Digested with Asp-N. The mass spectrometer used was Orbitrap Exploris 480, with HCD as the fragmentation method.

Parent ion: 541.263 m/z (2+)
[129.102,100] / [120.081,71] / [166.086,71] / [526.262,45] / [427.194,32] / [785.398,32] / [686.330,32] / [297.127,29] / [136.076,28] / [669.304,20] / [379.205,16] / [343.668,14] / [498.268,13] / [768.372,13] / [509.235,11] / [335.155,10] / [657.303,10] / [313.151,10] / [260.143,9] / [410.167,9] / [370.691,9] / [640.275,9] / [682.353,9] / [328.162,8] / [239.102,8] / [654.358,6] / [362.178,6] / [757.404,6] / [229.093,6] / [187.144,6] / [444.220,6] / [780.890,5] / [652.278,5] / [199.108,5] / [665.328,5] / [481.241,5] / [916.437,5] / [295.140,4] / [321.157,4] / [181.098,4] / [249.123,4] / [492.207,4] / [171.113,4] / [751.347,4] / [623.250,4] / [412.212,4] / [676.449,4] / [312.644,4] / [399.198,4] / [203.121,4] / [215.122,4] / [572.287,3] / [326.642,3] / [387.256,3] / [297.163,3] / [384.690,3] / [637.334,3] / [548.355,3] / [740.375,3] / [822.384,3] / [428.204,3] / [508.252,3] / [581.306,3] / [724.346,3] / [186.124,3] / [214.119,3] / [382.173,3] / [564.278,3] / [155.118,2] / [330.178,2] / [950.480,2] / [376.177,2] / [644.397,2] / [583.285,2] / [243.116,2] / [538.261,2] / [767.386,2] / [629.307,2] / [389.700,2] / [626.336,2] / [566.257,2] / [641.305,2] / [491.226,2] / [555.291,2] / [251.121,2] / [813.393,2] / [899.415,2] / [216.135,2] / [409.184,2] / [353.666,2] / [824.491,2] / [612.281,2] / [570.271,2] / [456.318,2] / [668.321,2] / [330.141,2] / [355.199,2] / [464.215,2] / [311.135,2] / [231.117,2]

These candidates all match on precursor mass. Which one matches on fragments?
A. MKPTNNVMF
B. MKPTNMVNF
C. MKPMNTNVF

A. In terms of matched b and y ions, the counts are 10 for A, 7 for B and 7 for C.

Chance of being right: 99%
Labelled peaks: 120.081: F immonium, 166.086: y1, 526.262: int. PTNNV, 427.194: int. PTNN, 785.398: b7, 686.330: b6, 297.127: y2, 669.304: b6-NH3, 343.668: b6^2, 768.372: b7-NH3, 335.155: b6-NH3^2, 657.303: int. PTNNVM, 313.151: int. PTN, 260.143: b2, 328.162: int. NNV, 757.404: a7, 916.437: b8, 295.140: int. PTN-H2O, 572.287: b5, 384.690: b7-NH3^2, 822.384: y7, 950.480: y8, 243.116: b2-NH3, 767.386: b7-H2O, 899.415: b8-NH3, 668.321: b6-H2O, 330.141: int. TNN